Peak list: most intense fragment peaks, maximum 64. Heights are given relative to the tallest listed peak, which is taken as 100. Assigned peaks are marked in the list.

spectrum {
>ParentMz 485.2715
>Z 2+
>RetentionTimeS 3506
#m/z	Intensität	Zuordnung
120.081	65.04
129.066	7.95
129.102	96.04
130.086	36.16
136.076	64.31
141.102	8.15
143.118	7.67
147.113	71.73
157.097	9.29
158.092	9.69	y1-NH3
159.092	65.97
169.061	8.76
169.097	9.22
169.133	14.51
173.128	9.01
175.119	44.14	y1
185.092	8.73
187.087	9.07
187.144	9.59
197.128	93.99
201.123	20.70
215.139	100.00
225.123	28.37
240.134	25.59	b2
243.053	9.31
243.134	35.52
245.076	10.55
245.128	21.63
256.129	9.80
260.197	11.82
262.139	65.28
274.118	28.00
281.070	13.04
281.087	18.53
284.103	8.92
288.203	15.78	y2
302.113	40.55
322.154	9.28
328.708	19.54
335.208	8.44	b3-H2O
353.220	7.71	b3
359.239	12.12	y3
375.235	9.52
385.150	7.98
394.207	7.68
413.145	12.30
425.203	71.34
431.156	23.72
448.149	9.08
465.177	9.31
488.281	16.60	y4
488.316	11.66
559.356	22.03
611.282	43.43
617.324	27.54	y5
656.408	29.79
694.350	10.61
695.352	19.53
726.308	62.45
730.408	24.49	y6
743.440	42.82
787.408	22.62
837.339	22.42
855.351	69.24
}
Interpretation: (pyro)-QKLEEALR
Posterior probability: 90%
PTMs: cyclisation to pyroglutamate on the N-terminus
Precursor error: -0.7 ppm
Matched intensity: 11%
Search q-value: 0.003
Neutral mass: 968.528 Da
Order not fixed by the main ion series: Q1-K2

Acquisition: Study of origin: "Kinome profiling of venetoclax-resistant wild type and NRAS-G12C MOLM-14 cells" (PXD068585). Sample organism: Homo sapiens. The sample: strain: MOLM-14; material: cells; genotype: NRAS G12C; extract: multiplexed kinase inhibitor bead enrichment. enzyme=trypsin. The instrument was Q Exactive HF, and the fragmentation method was HCD.